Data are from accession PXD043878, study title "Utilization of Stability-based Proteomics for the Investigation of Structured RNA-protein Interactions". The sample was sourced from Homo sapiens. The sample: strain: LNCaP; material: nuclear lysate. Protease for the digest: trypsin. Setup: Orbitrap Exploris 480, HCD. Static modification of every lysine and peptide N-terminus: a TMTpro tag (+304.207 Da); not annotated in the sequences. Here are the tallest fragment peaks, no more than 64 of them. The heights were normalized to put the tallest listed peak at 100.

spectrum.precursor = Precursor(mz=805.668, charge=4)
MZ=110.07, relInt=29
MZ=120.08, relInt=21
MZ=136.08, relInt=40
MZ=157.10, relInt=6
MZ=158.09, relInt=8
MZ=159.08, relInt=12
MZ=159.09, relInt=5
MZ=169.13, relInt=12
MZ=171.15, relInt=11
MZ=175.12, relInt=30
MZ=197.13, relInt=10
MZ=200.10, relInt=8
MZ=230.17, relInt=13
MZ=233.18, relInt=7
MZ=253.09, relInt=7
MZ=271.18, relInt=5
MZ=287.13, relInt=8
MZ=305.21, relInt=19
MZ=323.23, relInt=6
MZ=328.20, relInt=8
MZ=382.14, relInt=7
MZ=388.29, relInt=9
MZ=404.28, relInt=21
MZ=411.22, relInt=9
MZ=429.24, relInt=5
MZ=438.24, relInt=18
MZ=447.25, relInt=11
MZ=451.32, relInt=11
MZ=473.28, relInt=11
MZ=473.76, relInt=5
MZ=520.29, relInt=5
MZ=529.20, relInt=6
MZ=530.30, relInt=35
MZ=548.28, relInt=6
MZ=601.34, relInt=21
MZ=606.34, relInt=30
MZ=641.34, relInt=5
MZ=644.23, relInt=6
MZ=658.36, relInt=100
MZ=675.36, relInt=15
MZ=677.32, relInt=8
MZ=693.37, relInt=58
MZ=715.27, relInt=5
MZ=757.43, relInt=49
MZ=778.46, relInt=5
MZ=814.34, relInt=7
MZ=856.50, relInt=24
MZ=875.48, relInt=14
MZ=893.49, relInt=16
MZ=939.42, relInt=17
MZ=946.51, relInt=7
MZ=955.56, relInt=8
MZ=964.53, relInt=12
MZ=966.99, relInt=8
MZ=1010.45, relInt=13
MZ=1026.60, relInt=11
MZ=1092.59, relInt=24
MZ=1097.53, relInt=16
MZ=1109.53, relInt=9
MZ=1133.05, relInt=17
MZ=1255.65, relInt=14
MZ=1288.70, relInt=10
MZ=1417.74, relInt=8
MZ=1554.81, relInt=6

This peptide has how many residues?
29 residues in total.

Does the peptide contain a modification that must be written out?
No, nothing to report.

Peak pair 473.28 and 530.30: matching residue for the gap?
The spacing comes out at 57.02. That corresponds to glycine (G), residue mass 57.02.

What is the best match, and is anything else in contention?
VSDSISAQYPVVDHEFDAVVVGAGGAGLR - 99%

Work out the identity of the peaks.
658.36 is y8; 693.37 is b4; 757.43 is y9; 136.08 is immonium Y; 530.30 is y6; 175.12 is y1; 606.34 is b3; 110.07 is immonium H; 1092.59 is b8; 856.50 is y10; 601.34 is y7; 404.28 is b1; 120.08 is immonium F; 305.21 is cleaved tag; 1133.05 is b18^2; 893.49 is b6; 1097.53 is b17^2; 675.36 is b4-H2O; 875.48 is b6-H2O; 1255.65 is b9; 169.13 is PV-CO internal; 964.53 is b7; 159.08 is SA internal; 473.28 is y5; 1026.60 is y12; 1288.70 is y14; 197.13 is PV internal; 411.22 is PVVD internal; 158.09 is y1-NH3; 1417.74 is y15; 677.32 is PVVDHE internal; 287.13 is SAQ internal; 328.20 is y3-NH3; 200.10 is AQ internal; 955.56 is y11; 946.51 is b7-H2O; 253.09 is DH internal; 382.14 is DHE internal; 529.20 is DHEF internal; 1554.81 is y16; 157.10 is VG internal; 548.28 is PVVDH internal; 641.34 is y8-NH3; 271.18 is y2-NH3

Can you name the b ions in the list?
b1, b3, b4, b6, b7, b8, b9, b17 and b18.

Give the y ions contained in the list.
y1, y5, y6, y7, y8, y9, y10, y11, y12, y14, y15 and y16.

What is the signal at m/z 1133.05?
What appears at m/z 1133.05 is b18^2, namely the first 18 residues (VSDSISAQYPVVDHEFDA), charge 2+.